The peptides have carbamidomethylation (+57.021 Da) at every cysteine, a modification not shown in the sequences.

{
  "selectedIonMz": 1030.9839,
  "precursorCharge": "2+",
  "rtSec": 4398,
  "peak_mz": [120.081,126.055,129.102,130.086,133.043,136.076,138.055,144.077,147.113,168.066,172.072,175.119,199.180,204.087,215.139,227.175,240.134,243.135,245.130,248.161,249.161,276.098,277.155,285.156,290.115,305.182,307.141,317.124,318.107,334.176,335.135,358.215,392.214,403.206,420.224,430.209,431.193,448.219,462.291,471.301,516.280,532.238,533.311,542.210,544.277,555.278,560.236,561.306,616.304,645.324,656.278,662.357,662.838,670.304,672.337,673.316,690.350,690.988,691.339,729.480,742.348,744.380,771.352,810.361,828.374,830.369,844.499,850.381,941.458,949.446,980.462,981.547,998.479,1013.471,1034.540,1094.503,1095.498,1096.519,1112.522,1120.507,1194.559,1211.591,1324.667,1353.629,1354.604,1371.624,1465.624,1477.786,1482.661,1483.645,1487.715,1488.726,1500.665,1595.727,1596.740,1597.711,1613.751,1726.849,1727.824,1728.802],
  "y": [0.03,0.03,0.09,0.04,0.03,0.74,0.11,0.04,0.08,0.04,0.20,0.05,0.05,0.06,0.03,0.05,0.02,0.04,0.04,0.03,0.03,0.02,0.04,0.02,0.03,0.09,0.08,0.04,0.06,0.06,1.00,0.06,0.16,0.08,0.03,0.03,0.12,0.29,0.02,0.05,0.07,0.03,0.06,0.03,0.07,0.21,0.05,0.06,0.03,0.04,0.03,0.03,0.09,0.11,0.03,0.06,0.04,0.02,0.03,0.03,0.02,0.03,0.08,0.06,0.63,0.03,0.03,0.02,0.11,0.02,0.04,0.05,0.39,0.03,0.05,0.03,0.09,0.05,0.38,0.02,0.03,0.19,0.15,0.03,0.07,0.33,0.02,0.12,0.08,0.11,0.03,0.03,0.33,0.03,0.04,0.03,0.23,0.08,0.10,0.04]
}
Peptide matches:
1. NGYLLECVNGIGTDYSGTK: 99%
Formula: C88H137N23O32S
Mass error: +0.6 ppm
Matched intensity: 78%
Protein match: Plasminogen (plg, A0A8C4EPU0)
Residues: 97-115
Taxon: Dicentrarchus labrax
Precursor neutral mass: 2059.953 Da
Assigned peaks: y1-H2O (129.10) | y1-NH3 (130.09) | imm(C(cam)) (133.04) | imm(Y) (136.08) | a2 (144.08) | y1 (147.11) | b2 (172.07) | internal LL-CO (199.18) | internal LE-CO (215.14) | internal LL (227.18) | internal LE (243.14) | y2 (248.16) | internal YL-CO (249.16) | internal YL (277.16) | internal NGI (285.16) | y3 (305.18) | a3 (307.14) | b3-H2O (317.12) | b3-NH3 (318.11) | internal GYL (334.18) | b3 (335.14) | y4 (392.21) | a4 (420.22) | b4-H2O (430.21) | b4-NH3 (431.19) | b4 (448.22) | a5 (533.31) | b5-NH3 (544.28) | y5 (555.28) | b5 (561.31) | y6 (670.30) | b6-H2O (672.34) | b6-NH3 (673.32) | b6 (690.35) | y7 (771.35) | y8-H2O (810.36) | y8 (828.37) | b7 (850.38) | y9 (941.46) | b8 (949.45) | y10-H2O (980.46) | y10 (998.48) | y11-H2O (1094.50) | y11-NH3 (1095.50) | y11 (1112.52) | b10 (1120.51) | y12-NH3 (1194.56) | y12 (1211.59) | y13-NH3 (1354.60) | y13 (1371.62) | y14-H2O (1482.66) | y14-NH3 (1483.65) | y14 (1500.67) | y15-H2O (1595.73) | y15-H2O 13C (1596.74) | y15 (1613.75)

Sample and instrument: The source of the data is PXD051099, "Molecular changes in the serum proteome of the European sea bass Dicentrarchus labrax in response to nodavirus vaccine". Species of origin: Dicentrarchus labrax. Sample details: material: blood serum. Proteins were cut into peptides with trypsin. Spectrometer: Orbitrap Exploris 480.